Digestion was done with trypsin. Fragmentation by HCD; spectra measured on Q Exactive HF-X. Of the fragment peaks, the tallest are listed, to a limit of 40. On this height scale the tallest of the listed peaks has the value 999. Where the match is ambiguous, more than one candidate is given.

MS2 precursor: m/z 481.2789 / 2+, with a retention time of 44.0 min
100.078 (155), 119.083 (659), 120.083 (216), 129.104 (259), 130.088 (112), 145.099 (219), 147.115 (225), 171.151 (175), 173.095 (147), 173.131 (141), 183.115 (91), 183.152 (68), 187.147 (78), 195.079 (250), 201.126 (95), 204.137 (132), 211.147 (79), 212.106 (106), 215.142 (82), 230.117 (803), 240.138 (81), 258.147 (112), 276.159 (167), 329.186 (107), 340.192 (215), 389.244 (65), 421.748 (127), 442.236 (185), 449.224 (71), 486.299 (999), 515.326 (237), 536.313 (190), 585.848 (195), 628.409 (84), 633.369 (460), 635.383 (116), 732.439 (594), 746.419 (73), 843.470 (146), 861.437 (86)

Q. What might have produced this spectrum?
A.
1) TQVFPLEK | 0.99

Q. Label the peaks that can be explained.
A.
m/z 120.083: imm(F)
m/z 129.104: y1-H2O
m/z 130.088: y1-NH3
m/z 147.115: y1
m/z 183.152: internal PL-CO
m/z 211.147: internal PL
m/z 212.106: b2-H2O
m/z 230.117: b2
m/z 258.147: y2-H2O
m/z 276.159: y2
m/z 329.186: b3
m/z 340.192: internal PLE
m/z 389.244: y3
m/z 421.748: y7-H2O++
m/z 486.299: y4
m/z 633.369: y5
m/z 732.439: y6
m/z 843.470: y7-NH3

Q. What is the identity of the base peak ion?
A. The peak at m/z 486.299 is the ion y4, which here means the last 4 residues (PLEK), charge 1+.

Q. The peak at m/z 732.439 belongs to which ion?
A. The ion y6 gives the peak at m/z 732.439; it corresponds to the last 6 residues (VFPLEK), charge 1+.